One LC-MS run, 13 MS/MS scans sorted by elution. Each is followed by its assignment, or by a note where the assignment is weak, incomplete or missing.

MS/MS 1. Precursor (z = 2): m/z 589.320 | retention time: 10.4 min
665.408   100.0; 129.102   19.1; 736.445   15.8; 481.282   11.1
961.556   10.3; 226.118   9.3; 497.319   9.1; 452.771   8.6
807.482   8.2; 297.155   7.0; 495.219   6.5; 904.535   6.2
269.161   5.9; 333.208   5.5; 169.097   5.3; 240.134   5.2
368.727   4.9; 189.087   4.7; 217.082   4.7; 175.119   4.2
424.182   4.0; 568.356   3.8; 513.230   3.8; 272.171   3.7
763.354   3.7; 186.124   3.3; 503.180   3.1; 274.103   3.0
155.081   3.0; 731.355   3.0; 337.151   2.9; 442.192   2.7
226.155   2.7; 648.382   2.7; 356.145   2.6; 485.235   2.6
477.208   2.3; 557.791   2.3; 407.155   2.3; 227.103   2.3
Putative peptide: SEGPAAPAPKPR
Match probability: 99%
Identified fragments: y6 at 665.408, y7 at 736.445, y10^2 at 481.282, y10 at 961.556, internal-GPA at 226.118, y4 at 497.319, y9^2 at 452.771, y8 at 807.482, internal-GPAA at 297.155, b6-H2O at 495.219, y9 at 904.535, y6^2 at 333.208, internal-PA at 169.097, internal-PAA at 240.134, y7^2 at 368.727, a2 at 189.087, b2 at 217.082, y1 at 175.119, b5-H2O at 424.182, y5 at 568.356, b6 at 513.230, y2 at 272.171, b3 at 274.103, internal-GP at 155.081, b5 at 442.192, internal-PK at 226.155, y6-NH3 at 648.382, a6 at 485.235

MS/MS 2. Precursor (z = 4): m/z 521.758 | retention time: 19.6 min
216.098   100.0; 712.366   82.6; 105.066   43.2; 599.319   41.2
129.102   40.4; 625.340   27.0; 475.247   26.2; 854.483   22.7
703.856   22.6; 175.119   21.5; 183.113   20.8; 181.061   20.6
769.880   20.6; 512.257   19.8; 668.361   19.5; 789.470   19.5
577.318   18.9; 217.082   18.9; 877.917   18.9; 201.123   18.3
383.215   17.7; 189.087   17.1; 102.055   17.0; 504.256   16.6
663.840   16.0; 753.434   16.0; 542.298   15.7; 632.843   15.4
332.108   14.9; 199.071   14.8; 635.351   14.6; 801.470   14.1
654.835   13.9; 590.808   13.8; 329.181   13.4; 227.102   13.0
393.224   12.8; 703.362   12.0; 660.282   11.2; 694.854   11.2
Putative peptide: SQISEDPENTQTKLEHAR as its M+1 isotope
Match probability: 99%
Identified fragments: b2 at 216.098, y12^2 at 712.366, y10^2 at 599.319, y5 at 625.340, y12^3 at 475.247, y7 at 854.483, y12-NH3^2 at 703.856, y1 at 175.119, internal-IS-H2O at 183.113, y13^2 at 769.880, y4 at 512.257, internal-SE at 217.082, y15^2 at 877.917, internal-IS at 201.123, y3 at 383.215, internal-SE-CO at 189.087, E immonium at 102.055, y11^2 at 663.840, y6 at 753.434, y9^2 at 542.298, internal-SED at 332.108, b2-NH3 at 199.071, y11-H2O^2 at 654.835, y10-NH3^2 at 590.808, b3 at 329.181, internal-PE at 227.102, y12-H2O^2 at 703.362, b6 at 660.282

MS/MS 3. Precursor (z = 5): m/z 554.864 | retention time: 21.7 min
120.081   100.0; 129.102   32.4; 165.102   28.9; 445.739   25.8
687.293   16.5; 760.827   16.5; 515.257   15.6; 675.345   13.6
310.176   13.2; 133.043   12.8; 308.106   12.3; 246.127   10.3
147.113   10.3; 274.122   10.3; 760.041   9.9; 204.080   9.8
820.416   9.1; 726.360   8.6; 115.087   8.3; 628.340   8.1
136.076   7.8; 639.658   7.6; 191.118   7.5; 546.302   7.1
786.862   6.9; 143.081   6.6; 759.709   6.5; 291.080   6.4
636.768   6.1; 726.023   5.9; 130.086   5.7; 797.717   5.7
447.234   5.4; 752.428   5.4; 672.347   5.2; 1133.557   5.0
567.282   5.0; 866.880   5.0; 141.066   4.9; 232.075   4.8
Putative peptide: FC(+57.02)ANTC(+57.02)VEC(+57.02)RKPIGADSKEVHYK as its M+1 isotope
Match probability: 95%
Identified fragments: F immonium at 120.081, y1-H2O at 129.102, y7^2 at 445.739, y5 at 675.345, y2 at 310.176, C(cam) immonium at 133.043, b2 at 308.106, y1 at 147.113, y19^3 iso1 at 760.041, internal-C(+57.02)A-CO at 204.080, y18^3 iso1 at 726.360, Y immonium at 136.076, y16^3 at 639.658, y4 at 546.302, y19^3 at 759.709, y18^3 at 726.023, y1-NH3 at 130.086, y20^3 at 797.717, y3 at 447.234, y12^2 at 672.347, y10 at 1133.557, y10^2 at 567.282, internal-C(+57.02)A at 232.075

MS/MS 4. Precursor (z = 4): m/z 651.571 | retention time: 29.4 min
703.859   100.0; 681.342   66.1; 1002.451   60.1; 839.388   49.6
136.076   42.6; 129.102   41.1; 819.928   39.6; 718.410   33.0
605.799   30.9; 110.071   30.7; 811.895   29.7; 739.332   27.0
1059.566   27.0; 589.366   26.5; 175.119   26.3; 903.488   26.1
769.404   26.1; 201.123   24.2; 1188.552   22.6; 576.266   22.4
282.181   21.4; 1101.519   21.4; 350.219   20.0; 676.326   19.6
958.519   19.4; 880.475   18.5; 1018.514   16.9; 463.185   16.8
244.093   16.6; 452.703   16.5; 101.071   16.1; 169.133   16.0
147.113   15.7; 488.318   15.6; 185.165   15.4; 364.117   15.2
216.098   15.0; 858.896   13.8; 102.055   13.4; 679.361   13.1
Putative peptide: SEM(+15.99)VLYIQSEPVSQDAKPTGHNR as its M+1 isotope
Match probability: 90%
Identified fragments: y13^2 at 703.859, y6 at 681.342, Y immonium at 136.076, y11^2 at 605.799, H immonium at 110.071, y15^2 at 811.895, b6 at 739.332, y1 at 175.119, b5 at 576.266, y8 at 880.475, b4 at 463.185, internal-QD at 244.093, Q immonium at 101.071, b3 at 364.117, internal-QS at 216.098, E immonium at 102.055

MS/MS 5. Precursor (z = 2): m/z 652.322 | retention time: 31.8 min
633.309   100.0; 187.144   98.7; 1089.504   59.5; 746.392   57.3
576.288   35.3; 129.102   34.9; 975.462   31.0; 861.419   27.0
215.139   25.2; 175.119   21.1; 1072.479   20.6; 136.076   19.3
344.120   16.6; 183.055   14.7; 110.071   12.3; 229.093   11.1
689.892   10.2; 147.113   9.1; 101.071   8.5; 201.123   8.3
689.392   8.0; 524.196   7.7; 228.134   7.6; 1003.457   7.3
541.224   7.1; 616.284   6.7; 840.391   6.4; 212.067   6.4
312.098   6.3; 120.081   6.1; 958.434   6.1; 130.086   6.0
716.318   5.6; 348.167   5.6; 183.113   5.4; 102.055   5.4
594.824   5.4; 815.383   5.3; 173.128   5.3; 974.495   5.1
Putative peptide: TLNNDLGPNW(+3.99)R
Match probability: 90%
Identified fragments: y5 at 633.309, a2 at 187.144, y9 at 1089.504, y6 at 746.392, y4 at 576.288, y8 at 975.462, y7 at 861.419, b2 at 215.139, y1 at 175.119, y9-NH3 at 1072.479, internal-NND at 344.120, internal-NN at 229.093, internal-LN at 228.134, b5-NH3 at 541.224, y5-NH3 at 616.284, y8-NH3 at 958.434, y2-NH3 at 348.167

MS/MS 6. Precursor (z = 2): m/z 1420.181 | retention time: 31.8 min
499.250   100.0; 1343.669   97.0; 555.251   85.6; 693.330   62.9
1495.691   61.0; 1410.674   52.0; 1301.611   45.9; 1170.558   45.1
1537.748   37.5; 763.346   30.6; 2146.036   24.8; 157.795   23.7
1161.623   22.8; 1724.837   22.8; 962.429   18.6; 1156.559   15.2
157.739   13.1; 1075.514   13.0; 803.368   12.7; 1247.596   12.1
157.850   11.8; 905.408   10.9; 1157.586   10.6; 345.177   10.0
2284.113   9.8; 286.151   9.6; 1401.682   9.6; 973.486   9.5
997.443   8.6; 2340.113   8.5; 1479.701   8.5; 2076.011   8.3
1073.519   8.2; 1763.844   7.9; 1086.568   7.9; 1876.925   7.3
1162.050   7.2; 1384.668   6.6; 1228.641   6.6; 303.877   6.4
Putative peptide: REGPDAHPILAADGHPELGPDGHPGPGTA as its M+1 isotope
Match probability: 99%
Identified fragments: y6 at 499.250, b13 at 1343.669, b5 at 555.251, y8 at 693.330, y16 at 1495.691, prec-H2O^2 at 1410.674, y14 at 1301.611, b23^2 at 1170.558, b15 at 1537.748, b7 at 763.346, b21 at 2146.036, y11 at 962.429, y12 at 1075.514, b25^2 at 1247.596, y10 at 905.408, y4 at 345.177, y24 at 2284.113, b2 at 286.151, b9 at 973.486, b23 at 2340.113, y22 at 2076.011, b21^2 at 1073.519, b17 at 1763.844, b10 at 1086.568, b18 at 1876.925, b23-NH3^2 at 1162.050, b12 at 1228.641

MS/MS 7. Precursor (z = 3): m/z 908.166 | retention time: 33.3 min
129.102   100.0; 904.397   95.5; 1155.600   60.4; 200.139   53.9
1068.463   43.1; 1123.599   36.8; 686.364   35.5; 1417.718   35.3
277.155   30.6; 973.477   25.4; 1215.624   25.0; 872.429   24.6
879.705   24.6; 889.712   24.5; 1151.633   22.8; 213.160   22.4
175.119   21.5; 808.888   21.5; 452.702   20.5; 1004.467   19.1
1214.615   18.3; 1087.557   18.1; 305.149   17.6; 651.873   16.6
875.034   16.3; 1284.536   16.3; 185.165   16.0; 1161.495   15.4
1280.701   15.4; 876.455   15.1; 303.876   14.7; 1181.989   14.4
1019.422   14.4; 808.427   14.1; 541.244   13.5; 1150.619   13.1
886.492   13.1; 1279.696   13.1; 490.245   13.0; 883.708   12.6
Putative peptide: VLAKPQNTAEVQKVQLTGEPVPM(+15.99)AR as its M+2 isotope
Match probability: 80%
Not ruled out: VLAKPQNTAEVQKVQLTGEPVP(+15.99)MAR as its M+2 isotope - 5%
Identified fragments (best match): y6 at 686.364, y9 at 973.477, y11 iso1 at 1215.624, y8 at 872.429, b11 at 1151.633, b2 at 213.160, y1 at 175.119, y11 at 1214.615, a2 at 185.165, b12 iso1 at 1280.701, y8-CH4SO at 808.427, y11-CH4SO at 1150.619, b12 at 1279.696, y4 at 490.245

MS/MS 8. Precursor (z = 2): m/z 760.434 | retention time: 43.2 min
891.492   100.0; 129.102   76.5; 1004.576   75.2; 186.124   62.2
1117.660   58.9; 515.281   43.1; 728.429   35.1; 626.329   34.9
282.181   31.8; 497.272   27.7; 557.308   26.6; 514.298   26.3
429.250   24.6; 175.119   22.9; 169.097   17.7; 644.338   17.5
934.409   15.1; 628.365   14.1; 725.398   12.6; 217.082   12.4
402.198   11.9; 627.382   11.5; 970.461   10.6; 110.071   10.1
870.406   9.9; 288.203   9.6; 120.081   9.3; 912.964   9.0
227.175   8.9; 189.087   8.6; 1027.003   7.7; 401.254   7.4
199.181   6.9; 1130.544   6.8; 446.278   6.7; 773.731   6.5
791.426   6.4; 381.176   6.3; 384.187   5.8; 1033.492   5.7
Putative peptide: SEGKLIYTLPLER as its M+1 isotope
Match probability: 99%
Identified fragments: y7 at 891.492, y8 at 1004.576, internal-GK at 186.124, y9 at 1117.660, b5 at 515.281, y6 at 728.429, b5-H2O at 497.272, y4 at 514.298, y1 at 175.119, b6 at 628.365, b2 at 217.082, b4 at 402.198, y5 at 627.382, internal-LI at 227.175, a2 at 189.087, internal-LI-CO at 199.181, b7 at 791.426, b4-H2O at 384.187

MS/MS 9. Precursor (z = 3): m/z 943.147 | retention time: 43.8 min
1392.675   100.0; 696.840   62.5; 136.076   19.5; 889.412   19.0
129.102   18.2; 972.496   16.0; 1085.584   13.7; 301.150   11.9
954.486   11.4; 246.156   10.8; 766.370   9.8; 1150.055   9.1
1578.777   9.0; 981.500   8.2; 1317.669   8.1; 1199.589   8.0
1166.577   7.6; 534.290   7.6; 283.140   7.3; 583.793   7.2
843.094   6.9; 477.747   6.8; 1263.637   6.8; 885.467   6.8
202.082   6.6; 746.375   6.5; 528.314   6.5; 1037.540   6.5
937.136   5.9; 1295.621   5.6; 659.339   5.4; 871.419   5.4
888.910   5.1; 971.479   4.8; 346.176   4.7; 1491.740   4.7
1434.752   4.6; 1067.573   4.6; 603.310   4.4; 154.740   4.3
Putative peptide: NSVKVDELSLYSVPEGQSKYVEEAR as its M+1 isotope
Match probability: 99%
Identified fragments: y12 at 1392.675, y12^2 at 696.840, Y immonium at 136.076, b9 at 972.496, b10 at 1085.584, b3 at 301.150, b9-H2O at 954.486, y2 at 246.156, y6 at 766.370, y20^2 at 1150.055, y14 at 1578.777, y8 at 981.500, b12-H2O at 1317.669, y21^2 at 1199.589, y10 at 1166.577, b10-H2O^2 at 534.290, b3-H2O at 283.140, y10^2 at 583.793, b9-H2O^2 at 477.747, y22^2 at 1263.637, b8 at 885.467, b2 at 202.082, y13^2 at 746.375, b5 at 528.314, prec-NH3^3 at 937.136, y11 at 1295.621, b12-H2O^2 at 659.339, y15^2 at 871.419, y17^2 at 971.479, y13 at 1491.740, b13 at 1434.752, b10-H2O at 1067.573, y5 at 603.310

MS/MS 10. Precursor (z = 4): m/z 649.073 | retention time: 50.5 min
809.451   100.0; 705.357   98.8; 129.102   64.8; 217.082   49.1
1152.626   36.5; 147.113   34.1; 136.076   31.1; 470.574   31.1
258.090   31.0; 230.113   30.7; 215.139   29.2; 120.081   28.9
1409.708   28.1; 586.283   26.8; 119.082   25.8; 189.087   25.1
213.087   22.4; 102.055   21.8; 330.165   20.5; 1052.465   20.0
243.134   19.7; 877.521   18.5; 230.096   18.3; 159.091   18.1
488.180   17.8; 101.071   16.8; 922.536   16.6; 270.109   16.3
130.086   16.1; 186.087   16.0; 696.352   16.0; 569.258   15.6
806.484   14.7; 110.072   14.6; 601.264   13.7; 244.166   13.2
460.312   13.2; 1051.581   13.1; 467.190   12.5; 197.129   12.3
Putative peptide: SEIANAPDGAGSLPC(+57.02)TELPHDLSLK as its M+1 isotope
Match probability: 90%
Identified fragments: y7 at 809.451, y12^2 at 705.357, y1-H2O at 129.102, b2 at 217.082, y10 at 1152.626, y1 at 147.113, y12^3 at 470.574, internal-PC(+57.02) at 258.090, internal-EI-CO at 215.139, y12 at 1409.708, b6 at 586.283, a2 at 189.087, internal-PD at 213.087, E immonium at 102.055, b3 at 330.165, b12-H2O at 1052.465, internal-EI at 243.134, internal-PC(+57.02)-CO at 230.096, internal-PC(+57.02)TE at 488.180, y8 at 922.536, internal-PDG at 270.109, y1-NH3 at 130.086, internal-AN at 186.087, y12-H2O^2 at 696.352, b6-NH3 at 569.258, H immonium at 110.072, internal-PC(+57.02)TEL at 601.264, y4 at 460.312, y9 at 1051.581

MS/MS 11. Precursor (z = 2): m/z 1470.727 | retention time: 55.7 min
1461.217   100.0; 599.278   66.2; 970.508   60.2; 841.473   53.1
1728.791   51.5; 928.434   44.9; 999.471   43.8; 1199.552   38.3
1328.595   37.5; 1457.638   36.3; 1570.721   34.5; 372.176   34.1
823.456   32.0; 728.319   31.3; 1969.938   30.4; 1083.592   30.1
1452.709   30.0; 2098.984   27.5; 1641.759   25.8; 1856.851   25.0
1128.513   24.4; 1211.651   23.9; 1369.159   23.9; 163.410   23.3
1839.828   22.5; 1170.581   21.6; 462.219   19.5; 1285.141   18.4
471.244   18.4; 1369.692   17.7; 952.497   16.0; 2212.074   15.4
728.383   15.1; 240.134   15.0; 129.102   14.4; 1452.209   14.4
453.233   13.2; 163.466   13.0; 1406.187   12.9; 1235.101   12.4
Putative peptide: Q(+0.98)LEVEKLELQSALEEAEASLEHEEGK as its M+1 isotope
Match probability: 90%
Identified fragments: prec-H2O^2 at 1461.217, y5 at 599.278, b8 at 970.508, b7 at 841.473, y16 at 1728.791, y8 at 928.434, y9 at 999.471, y11 at 1199.552, y12 at 1328.595, y13 at 1457.638, y14 at 1570.721, b3 at 372.176, b7-H2O at 823.456, y6 at 728.319, y18 at 1969.938, b9 at 1083.592, y19 at 2098.984, y15 at 1641.759, y17 at 1856.851, y10 at 1128.513, b10 at 1211.651, y17-NH3 at 1839.828, y21^2 at 1170.581, y4 at 462.219, b4 at 471.244, b8-H2O at 952.497, y20 at 2212.074, b6 at 728.383, y1-H2O at 129.102, b4-H2O at 453.233, y22^2 at 1235.101

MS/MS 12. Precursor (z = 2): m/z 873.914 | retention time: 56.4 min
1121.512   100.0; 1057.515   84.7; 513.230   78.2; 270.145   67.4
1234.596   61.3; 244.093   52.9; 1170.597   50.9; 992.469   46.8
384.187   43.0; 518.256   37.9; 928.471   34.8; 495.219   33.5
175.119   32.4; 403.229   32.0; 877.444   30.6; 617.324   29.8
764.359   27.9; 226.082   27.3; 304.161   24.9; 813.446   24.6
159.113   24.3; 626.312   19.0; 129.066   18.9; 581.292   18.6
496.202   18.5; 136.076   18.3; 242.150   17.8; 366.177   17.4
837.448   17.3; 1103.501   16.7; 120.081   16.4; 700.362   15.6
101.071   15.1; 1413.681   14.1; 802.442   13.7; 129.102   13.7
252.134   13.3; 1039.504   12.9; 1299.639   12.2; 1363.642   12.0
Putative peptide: (+27.99)-LQNEIEDLM(+15.99)VDVER
Match probability: 85%
Not ruled out: another sequence or form - 15%
Identified fragments: y9 at 1121.512, y9-CH4SO at 1057.515, b4 at 513.230, b2 at 270.145, y10 at 1234.596, internal-NE at 244.093, y10-CH4SO at 1170.597, y8 at 992.469, b3 at 384.187, y4 at 518.256, y8-CH4SO at 928.471, b4-H2O at 495.219, y1 at 175.119, y3 at 403.229, y7 at 877.444, y5 at 617.324, y6 at 764.359, internal-NE-H2O at 226.082, y2 at 304.161, y7-CH4SO at 813.446, b5 at 626.312, b4-NH3 at 496.202, a2 at 242.150, b3-H2O at 366.177, y9-H2O at 1103.501, y6-CH4SO at 700.362, Q immonium at 101.071, y12-CH4SO at 1413.681, b2-H2O at 252.134, y11-CH4SO at 1299.639, y11 at 1363.642

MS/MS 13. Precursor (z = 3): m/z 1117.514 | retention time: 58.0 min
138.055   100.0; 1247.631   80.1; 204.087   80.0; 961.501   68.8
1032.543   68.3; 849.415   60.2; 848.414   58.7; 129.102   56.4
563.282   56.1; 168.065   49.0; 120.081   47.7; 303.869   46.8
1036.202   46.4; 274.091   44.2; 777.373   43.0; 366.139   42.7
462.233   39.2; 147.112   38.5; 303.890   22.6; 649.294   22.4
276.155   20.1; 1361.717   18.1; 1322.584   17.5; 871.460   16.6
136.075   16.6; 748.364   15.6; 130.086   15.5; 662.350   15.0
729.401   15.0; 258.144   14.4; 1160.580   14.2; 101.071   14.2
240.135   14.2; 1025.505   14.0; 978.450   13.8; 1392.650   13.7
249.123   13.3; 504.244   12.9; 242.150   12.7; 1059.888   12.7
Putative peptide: GPHDLEVTEGDTATFEC(+57.02)ELSQALADVTWEK as its M+2 isotope
Match probability: 99%
Identified fragments: y11 at 1247.631, b4^2 at 204.087, y8 at 961.501, y9 at 1032.543, b8 at 849.415, y7 at 848.414, y1-H2O at 129.102, y4 at 563.282, F immonium at 120.081, y6 at 777.373, y3 at 462.233, y1 at 147.112, b6 at 649.294, y2 at 276.155, b13 at 1322.584, b7 at 748.364, y1-NH3 at 130.086, y5 at 662.350, y2-H2O at 258.144, y10 at 1160.580, Q immonium at 101.071, b9 at 978.450, internal-TF at 249.123

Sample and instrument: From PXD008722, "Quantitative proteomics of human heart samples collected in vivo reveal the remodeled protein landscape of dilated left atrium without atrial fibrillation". The sample was obtained from Homo sapiens. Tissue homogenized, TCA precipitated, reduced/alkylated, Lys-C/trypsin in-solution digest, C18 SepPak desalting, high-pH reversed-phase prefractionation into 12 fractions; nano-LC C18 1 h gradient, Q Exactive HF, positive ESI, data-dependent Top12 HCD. Recorded for this sample: material: right atrium biopsy; clinical group: mitral valve regurgitation; fraction: 10. Digestion enzyme: trypsin. The data were collected using HCD fragmentation.